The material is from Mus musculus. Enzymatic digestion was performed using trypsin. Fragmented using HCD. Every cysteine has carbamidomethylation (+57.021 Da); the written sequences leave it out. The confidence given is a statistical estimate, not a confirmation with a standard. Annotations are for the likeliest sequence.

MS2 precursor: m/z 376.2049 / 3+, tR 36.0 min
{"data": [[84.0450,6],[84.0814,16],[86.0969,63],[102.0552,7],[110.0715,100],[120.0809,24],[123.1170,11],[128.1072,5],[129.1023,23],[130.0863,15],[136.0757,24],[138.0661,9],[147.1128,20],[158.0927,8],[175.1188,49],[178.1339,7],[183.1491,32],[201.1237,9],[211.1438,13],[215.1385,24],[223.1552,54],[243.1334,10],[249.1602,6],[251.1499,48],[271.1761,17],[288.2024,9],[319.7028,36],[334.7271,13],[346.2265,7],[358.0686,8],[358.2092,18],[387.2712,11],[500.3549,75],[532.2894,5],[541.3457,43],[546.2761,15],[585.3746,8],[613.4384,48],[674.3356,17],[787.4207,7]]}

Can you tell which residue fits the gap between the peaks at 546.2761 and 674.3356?
The distance between the peaks is 128.0595, which fits the residue mass of glutamine (Q), 128.0586.

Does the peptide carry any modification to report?
The answer is no.

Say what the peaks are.
175.12 [y1], 546.28 [y4], 674.34 [y5], 787.42 [y6], 243.13 [b2], 158.09 [y1-17], 215.14 [a2], 84.05 [imm. E-18], 86.10 [imm. L/I], 102.06 [imm. E], 110.07 [imm. H], 136.08 [imm. Y]

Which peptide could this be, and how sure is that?
LEPLQAYHR [0.99]

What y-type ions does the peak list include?
y1, y4, y5 and y6.